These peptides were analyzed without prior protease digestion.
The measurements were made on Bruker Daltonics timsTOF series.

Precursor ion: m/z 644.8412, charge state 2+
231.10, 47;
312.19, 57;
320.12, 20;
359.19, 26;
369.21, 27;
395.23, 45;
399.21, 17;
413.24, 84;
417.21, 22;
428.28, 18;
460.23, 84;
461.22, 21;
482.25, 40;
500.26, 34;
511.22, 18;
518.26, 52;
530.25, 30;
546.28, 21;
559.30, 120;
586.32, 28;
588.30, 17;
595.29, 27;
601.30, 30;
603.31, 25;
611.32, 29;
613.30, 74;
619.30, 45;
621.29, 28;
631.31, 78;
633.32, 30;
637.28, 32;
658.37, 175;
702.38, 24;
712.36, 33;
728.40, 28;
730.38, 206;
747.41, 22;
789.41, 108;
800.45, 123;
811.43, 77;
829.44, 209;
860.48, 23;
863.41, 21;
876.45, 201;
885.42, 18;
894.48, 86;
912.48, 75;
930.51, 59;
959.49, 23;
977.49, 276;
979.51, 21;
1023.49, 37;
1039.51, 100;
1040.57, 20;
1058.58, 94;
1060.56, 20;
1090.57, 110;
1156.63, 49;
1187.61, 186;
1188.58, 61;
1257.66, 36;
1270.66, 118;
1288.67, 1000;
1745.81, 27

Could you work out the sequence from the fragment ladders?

The precursor sits at m/z 644.8412 with charge 2+, so the neutral mass is 1287.668 Da.

The y ladder begins at 19.018 (water plus a proton) and is read from the C-terminus:
y2 231.10: +212.08 = a gap (could be D + P, in either order)
y3 359.19: +128.09 = K
y4 460.23: +101.04 = T
y5 559.30: +99.07 = V
y6 658.37: +99.07 = V
y7 789.41: +131.04 = M
y8 876.45: +87.04 = S
y9 977.49: +101.04 = T
y10 1090.57: +113.08 = L/I
y11 1187.61: +97.04 = P
The whole peptide (MH+) lies 101.07 above the last y ion, matching T

b series, read from the N-terminus, starting from a proton (1.007):
b(n) 312.19: +311.18 = a gap of unknown composition
b(n) 413.24: +101.05 = T
b(n) 500.26: +87.02 = S
b(n) 631.31: +131.05 = M
b(n) 730.38: +99.07 = V
b(n) 829.44: +99.06 = V
b(n) 930.51: +101.07 = T
Remainder from the last b ion to MH+ minus water: 340.15 = a gap of unknown composition

Sequence with mass gaps: TPLTSMVVTK<gap 212.08>. Mass does not tell L from I, so L stands for either.

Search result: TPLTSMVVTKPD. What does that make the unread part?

PD accounts for the 212.08 gap (calc. 212.080).
Its calculated mass is 1287.674 Da, and the precursor gives 1287.668.

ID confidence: 99%
Interpreted peaks: 231.10 is y2 | 359.19 is y3 | 460.23 is y4 | 559.30 is y5 | 658.37 is y6 | 789.41 is y7 | 876.45 is y8 | 977.49 is y9 | 1090.57 is y10 | 1187.61 is y11 | 312.19 is b3 | 413.24 is b4 | 500.26 is b5 | 631.31 is b6 | 730.38 is b7 | 829.44 is b8 | 930.51 is b9 | 1058.58 is b10 | 959.49 is y9-H2O | 395.23 is b4-H2O | 482.25 is b5-H2O | 613.30 is b6-H2O | 712.36 is b7-H2O | 811.43 is b8-H2O | 912.48 is b9-H2O | 1040.57 is b10-H2O | 603.31 is a6 | 702.38 is a7 | 1288.67 is p | 320.12 is TSM internal | 417.21 is SMVV internal